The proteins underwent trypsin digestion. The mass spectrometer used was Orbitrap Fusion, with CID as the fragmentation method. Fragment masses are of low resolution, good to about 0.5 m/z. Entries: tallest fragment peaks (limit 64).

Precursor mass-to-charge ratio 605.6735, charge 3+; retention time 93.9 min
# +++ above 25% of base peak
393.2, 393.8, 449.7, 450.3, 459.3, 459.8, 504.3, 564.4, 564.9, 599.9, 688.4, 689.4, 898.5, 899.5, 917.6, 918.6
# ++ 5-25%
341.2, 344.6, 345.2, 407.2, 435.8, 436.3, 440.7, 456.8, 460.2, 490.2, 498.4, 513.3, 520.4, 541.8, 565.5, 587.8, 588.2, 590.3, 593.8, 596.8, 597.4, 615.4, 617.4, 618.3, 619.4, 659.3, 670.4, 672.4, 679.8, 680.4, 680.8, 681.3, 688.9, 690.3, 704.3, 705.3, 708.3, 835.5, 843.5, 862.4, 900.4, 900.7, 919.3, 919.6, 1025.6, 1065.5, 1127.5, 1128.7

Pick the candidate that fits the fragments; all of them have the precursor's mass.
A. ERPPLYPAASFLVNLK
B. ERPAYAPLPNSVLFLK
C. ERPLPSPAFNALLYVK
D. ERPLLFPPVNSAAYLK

B
Matched b and y ions per candidate: 5 for A, 18 for B, 5 for C and 2 for D.

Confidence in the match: 99%
Marked peaks: 917.6 -> y8, 459.3 -> y8^2, 449.7 -> b8^2, 688.4 -> b6, 898.5 -> b8, 393.2 -> b7^2, 564.4 -> y10^2, 617.4 -> b5, 436.3 -> b4-H2O, 672.4 -> y12-H2O^2, 520.4 -> y4, 407.2 -> y3, 344.6 -> b6^2, 1127.5 -> y10, 619.4 -> y5, 670.4 -> b6-H2O, 618.3 -> b5 13C, 498.4 -> b9^2, 440.7 -> b8-H2O^2, 843.5 -> y15^2